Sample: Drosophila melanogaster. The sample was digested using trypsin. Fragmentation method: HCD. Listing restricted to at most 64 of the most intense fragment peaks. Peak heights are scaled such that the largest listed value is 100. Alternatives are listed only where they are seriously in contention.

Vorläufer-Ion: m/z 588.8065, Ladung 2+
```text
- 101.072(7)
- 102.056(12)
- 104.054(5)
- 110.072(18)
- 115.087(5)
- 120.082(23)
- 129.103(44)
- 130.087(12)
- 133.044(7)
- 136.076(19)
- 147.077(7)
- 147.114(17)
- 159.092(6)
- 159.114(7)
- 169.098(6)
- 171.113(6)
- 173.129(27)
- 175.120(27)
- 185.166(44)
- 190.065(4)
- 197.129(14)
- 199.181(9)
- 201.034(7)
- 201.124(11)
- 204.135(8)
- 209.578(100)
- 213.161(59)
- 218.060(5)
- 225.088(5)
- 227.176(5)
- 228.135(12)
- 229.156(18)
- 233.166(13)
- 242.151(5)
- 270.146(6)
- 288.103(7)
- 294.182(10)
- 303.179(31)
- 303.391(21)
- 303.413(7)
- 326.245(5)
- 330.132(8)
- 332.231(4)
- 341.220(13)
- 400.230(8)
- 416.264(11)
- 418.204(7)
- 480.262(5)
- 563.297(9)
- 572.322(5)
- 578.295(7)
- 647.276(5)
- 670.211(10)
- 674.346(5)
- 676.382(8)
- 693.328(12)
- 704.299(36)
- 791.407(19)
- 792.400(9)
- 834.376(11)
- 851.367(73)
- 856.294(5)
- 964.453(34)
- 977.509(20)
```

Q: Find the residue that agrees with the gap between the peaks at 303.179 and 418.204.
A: Measured gap 115.025 versus residue mass 115.027: a match to aspartate (D).

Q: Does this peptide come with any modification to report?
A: No modifications to list.

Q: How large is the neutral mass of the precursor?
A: Result 1175.598 Da; calc: (m/z − 1.00728) × 2.

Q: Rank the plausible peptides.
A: VLIFGNDDQR
Confidence: 99%

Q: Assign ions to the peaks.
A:
101.072 → imm(Q)
120.082 → imm(F)
175.120 → y1
185.166 → a2
213.161 → b2
303.179 → y2
326.245 → b3
418.204 → y3
647.276 → y5
704.299 → y6
851.367 → y7
964.453 → y8

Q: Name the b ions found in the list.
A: b2 and b3.

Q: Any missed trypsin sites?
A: There are none.